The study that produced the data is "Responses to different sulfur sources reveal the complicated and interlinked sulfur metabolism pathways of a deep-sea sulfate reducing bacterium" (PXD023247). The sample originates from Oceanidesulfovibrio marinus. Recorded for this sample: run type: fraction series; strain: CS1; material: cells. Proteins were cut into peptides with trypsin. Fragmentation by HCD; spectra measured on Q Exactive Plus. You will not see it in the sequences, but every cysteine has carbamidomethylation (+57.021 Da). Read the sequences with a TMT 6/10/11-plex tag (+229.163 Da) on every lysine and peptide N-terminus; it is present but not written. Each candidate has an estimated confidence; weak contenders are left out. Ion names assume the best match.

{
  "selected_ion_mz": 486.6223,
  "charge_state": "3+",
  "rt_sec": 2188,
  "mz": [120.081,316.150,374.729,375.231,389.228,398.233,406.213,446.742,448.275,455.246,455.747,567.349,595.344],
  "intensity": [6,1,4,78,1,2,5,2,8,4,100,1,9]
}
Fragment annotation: no ion series assigned
Plausible peptides:
1. ETLQENILIR 60%